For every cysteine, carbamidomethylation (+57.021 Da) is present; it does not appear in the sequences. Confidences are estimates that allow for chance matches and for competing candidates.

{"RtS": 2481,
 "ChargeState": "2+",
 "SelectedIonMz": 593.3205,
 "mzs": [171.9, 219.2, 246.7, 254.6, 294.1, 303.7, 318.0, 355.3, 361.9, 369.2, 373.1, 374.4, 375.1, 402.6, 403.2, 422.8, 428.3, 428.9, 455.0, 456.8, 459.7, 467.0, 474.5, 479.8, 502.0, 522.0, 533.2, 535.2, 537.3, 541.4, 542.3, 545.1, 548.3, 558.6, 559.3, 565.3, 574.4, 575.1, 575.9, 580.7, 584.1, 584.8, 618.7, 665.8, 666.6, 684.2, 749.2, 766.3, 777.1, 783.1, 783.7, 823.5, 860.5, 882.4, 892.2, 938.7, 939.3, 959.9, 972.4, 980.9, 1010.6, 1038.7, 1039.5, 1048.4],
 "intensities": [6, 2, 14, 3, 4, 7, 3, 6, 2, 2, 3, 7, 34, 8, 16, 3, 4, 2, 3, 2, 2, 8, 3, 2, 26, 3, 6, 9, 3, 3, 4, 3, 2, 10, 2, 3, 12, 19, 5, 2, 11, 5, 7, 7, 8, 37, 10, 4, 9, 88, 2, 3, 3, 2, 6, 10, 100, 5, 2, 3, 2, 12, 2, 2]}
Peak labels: y(5) (684.2) | y(6) +V (783.1) | y(8) +GV (939.3) | b(2) +FV (246.7) | b(4) +GV (403.2) | b(5) +V (502.0) | b(7) +FQ (777.1) | b(8) +D (892.2) | a(4) (375.1) | a(7) (749.2) | precursor-H2O 2+ (584.1)
Rank 1: FVGVVFQDFK
Confidence in the match: almost certain
Modified residues: none
Monoisotopic mass: 1184.6230 Da
Error: +2.9 ppm
Order not fixed by the main ion series: F1-V2, G3-V4, F6-Q7, F9-K10

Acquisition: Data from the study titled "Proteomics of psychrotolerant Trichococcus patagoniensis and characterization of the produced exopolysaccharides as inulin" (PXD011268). The material is from Trichococcus patagoniensis. Digestion: trypsin. Note that the data were acquired on LTQ Orbitrap with CID fragmentation. Fragment masses are of low resolution, good to about 0.5 m/z.